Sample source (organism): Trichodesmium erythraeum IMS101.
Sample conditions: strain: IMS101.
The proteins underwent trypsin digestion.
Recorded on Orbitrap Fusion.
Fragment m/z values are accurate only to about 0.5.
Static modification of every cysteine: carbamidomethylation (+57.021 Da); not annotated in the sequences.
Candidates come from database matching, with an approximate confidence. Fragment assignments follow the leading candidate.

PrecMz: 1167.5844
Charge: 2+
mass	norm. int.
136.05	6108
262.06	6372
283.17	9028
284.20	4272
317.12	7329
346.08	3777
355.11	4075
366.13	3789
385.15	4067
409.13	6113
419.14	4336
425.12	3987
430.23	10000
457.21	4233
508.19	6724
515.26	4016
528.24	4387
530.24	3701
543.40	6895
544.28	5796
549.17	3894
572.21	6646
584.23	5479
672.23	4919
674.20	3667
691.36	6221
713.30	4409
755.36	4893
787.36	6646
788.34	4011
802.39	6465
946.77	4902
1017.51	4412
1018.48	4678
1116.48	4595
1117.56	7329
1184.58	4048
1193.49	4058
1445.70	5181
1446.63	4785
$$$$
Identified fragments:
m/z 430.23: y4
m/z 283.17: a2
m/z 317.12: y3
m/z 543.40: y5
m/z 572.21: b5
m/z 787.36: y7
m/z 1445.70: y13
m/z 672.23: y6
m/z 1446.63: y13 M+1
m/z 1116.48: y10
m/z 1017.51: y9
m/z 788.34: y7 M+1
m/z 425.12: b4
Ranking: {"YFGGM[Oxidation]FGITDLVTEDELLGLK": 0.99}
Calculated mass: 2333.1501 Da
Error: +1.8 ppm
Explained intensity: 37%
Bonds covered: 10 of 20
From protein: Amino acid adenylation domain (Tery_2968, Q110E8)
Position in protein: 1197-1217
Taxon: Trichodesmium erythraeum